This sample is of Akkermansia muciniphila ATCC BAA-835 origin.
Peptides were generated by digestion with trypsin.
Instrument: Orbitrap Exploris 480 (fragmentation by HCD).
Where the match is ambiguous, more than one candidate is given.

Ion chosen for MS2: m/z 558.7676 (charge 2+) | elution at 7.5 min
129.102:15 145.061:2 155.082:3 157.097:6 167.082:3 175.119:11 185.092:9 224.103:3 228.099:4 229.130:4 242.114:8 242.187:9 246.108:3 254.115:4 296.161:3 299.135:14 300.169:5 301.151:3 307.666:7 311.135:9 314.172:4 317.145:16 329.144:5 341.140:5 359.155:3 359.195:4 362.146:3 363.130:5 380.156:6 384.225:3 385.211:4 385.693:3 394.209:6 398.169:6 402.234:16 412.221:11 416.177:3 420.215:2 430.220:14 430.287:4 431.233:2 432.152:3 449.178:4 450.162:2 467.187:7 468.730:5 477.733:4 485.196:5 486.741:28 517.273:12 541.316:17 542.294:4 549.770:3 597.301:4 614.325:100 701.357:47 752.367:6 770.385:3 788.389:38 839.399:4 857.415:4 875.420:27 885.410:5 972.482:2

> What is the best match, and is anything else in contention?
SGPSSSPPSSAR
Estimated probability: 99%
Competing matches: n/a

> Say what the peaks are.
- 614.325: y6
- 701.357: y7
- 788.389: y8
- 486.741: y10++
- 875.420: y9
- 517.273: y5
- 175.119: y1
- 185.092: int. PS
- 311.135: b4-H2O
- 242.114: b3
- 307.666: y6++
- 157.097: int. PS-CO
- 398.169: b5-H2O
- 485.196: b6-H2O
- 329.144: b4
- 477.733: y10-H2O++
- 228.099: int. SSA-H2O
- 857.415: y9-H2O
- 597.301: y6-NH3
- 229.130: y2-NH3
- 359.155: int. PSSS
- 301.151: a4
- 224.103: b3-H2O
- 167.082: int. PS-H2O
- 385.693: y8-H2O++
- 246.108: int. SSA
- 770.385: y8-H2O
- 416.177: b5
- 155.082: int. GP
- 972.482: y10
- 145.061: b2
- 420.215: y4